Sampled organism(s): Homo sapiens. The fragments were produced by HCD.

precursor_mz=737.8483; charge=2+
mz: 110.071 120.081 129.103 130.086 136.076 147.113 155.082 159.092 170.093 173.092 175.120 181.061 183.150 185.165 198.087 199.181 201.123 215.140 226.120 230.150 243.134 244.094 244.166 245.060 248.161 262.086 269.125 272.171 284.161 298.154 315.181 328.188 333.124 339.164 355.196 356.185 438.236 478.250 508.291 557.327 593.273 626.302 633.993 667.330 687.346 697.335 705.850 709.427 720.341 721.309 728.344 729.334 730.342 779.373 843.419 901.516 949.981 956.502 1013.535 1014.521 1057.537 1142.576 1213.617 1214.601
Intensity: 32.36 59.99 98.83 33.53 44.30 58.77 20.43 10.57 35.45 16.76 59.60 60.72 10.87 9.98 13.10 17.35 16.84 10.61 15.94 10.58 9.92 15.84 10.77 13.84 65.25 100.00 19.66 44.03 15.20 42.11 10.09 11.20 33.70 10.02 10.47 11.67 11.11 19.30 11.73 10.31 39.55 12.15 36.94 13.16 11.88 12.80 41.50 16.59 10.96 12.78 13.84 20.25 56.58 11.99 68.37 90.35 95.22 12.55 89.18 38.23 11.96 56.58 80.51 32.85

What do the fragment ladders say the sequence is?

Converting the precursor at m/z 737.8483 (2+) to neutral mass gives 1473.682 Da.

Starting from water plus a proton (19.018), the y series reads from the C-terminus:
y1 147.113: +128.095 = K
y2 248.161: +101.048 = T
y4 478.250: +230.089 = possibly E + T, or M + V
y5 593.273: +115.023 = D
y6 730.342: +137.069 = H
y7 843.419: +113.077 = L/I
y8 956.502: +113.083 = L/I
y9 1013.535: +57.033 = G
y10 1142.576: +129.041 = E
y11 1213.617: +71.041 = A
Interval from the last y ion to the full peptide (MH+): 261.07 = possibly C(+57.02) + T, or M(+15.99) + N

b ions read from the N-terminal end; the starting point is a proton (1.007):
b2 262.086: +261.079 = possibly C(+57.02) + T, or M(+15.99) + N
b3 333.124: +71.038 = A

Result: {261.079}AEGLLHD{230.089}TK, incomplete where a mass is shown. Each L may be isoleucine.

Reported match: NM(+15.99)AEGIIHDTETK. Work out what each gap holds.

261.079 Da is NM(+15.99), whose residues add up to 261.078.
230.089 Da is TE, whose residues add up to 230.090.
Calculated mass 1473.677 Da; observed 1473.682 Da.

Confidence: 99%
Annotation: 110.071 -> Imm-H | 129.103 -> y1-18 | 130.086 -> y1-17 | 147.113 -> y1 | 198.087 -> b2-64 | 230.150 -> y2-18 | 245.060 -> b2-17 | 248.161 -> y2 | 262.086 -> b2 | 269.125 -> b3-64 | 333.124 -> b3 | 478.250 -> y4 | 593.273 -> y5 | 705.850 -> parent-64^2 | 729.334 -> parent-17^2 | 730.342 -> y6 | 843.419 -> y7 | 956.502 -> y8 | 1013.535 -> y9 | 1142.576 -> y10 | 1213.617 -> y11